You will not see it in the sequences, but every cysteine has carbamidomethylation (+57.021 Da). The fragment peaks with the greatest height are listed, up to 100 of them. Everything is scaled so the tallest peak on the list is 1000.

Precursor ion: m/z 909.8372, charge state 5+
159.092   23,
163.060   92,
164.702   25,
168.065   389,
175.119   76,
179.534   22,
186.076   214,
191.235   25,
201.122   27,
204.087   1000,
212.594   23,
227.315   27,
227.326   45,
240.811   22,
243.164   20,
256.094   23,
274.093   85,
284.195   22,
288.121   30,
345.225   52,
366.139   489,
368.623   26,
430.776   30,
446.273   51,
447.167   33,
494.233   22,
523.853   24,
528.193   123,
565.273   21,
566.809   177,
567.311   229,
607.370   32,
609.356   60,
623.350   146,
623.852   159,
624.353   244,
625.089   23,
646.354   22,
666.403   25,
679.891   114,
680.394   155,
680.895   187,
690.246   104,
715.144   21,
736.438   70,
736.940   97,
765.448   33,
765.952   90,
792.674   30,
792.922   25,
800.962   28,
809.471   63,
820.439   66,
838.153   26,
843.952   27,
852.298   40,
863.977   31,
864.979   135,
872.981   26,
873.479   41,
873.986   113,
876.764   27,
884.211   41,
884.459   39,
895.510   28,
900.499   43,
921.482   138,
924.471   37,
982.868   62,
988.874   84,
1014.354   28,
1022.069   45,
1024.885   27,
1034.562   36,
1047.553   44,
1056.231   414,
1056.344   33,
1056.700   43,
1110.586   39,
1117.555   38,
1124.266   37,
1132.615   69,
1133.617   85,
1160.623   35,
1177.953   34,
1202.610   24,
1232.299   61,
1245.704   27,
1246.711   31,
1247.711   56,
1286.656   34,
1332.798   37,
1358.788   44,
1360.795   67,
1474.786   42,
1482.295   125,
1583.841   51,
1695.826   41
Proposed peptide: LSLHRPALEDLLLGSEAN(HexNAc3Hex6)LTCTLTGLR [good, 90%]
Modified residues: an N-glycan of composition HexNAc3Hex6 on N18; Chemical formula: C188H318N40O86S; Calculated mass: 4544.1461 Da; Precursor mass error: +0.8 ppm; Matched intensity: 68%; Cleavages seen: 13 of 26
Matched peaks: ox HexNAc 204.087, ox HexHexNAc 366.139, Y1^3+ 1056.231, ox HexNAc-2H2O 168.065, b11^2+ 2nd isotope 624.353, b10^2+ isotope 567.311, ox HexNAc-H2O 186.076, b12^2+ 2nd isotope 680.895, b10^2+ 566.809, b11^2+ isotope 623.852, b12^2+ isotope 680.394, b11^2+ 623.350, y8 921.482, Y0^2+ 1482.295, ox Hex2HexNAc 528.193, b12^2+ 679.891, b13^2+ isotope 736.940, b10 isotope 1133.617, y1 175.119, b13^2+ 736.438, b10 1132.615, y7 820.439, y3 345.225, y4 446.273, Y1^2+ 1583.841, b19^2+ 1022.069, b12 1358.788, b16^2+ isotope 873.479, y9 1034.562, Y3^3+ 1177.953, b5 607.370, b11 isotope 1246.711, b16-H2O^2+ 863.977, internal-SEA 288.121, b11 1245.704, b2 201.122, b16^2+ 872.981, y11-NH3 1202.610

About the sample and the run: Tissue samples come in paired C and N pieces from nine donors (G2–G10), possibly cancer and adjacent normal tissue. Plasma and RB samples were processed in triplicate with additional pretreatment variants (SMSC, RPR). Sample details: material: plasma. The digestion used trypsin. The fragments were produced by HCD.